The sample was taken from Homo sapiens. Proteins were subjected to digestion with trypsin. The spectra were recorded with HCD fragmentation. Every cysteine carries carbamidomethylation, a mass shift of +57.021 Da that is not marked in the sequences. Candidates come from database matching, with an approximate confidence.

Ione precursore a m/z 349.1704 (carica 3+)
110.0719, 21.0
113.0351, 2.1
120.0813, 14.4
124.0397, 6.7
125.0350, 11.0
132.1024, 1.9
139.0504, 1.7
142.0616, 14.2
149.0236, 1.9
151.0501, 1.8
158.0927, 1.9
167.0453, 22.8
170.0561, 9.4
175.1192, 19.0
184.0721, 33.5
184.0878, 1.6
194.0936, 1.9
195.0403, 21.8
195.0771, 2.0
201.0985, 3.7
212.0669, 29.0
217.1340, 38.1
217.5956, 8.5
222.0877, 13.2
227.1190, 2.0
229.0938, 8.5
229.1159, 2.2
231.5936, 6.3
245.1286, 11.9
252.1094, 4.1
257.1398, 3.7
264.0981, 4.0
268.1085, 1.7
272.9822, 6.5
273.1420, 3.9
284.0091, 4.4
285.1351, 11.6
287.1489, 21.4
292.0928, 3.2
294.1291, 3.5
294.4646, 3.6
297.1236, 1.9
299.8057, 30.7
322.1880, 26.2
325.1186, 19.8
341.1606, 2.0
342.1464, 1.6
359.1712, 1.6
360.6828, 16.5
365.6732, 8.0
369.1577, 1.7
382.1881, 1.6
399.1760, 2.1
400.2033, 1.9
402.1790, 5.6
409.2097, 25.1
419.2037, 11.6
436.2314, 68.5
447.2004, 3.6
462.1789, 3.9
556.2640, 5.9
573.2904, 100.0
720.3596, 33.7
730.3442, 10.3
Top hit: NNPFHNFR, 99%
Molecular formula: C47H64N16O12
Precursor mass error: +0.4 ppm
Bond coverage: 6 of 7
Species: Homo sapiens
Order not shown by the fragments: none
Ion assignments:
573.2904 → y4
436.2314 → y3
217.1340 → internal PF-CO
720.3596 → y5
212.0669 → b2-NH3
322.1880 → y2
409.2097 → y6++
287.1489 → y4++
110.0719 → imm H
175.1192 → y1
360.6828 → y5++
120.0813 → imm F
245.1286 → internal PF
419.2037 → y3-NH3
285.1351 → internal FH
229.0938 → b2
556.2640 → y4-NH3
252.1094 → internal HN
273.1420 → y6+++
201.0985 → a2
257.1398 → internal FH-CO
399.1760 → internal FHN
158.0927 → y1-NH3
382.1881 → internal PFH
359.1712 → internal NPF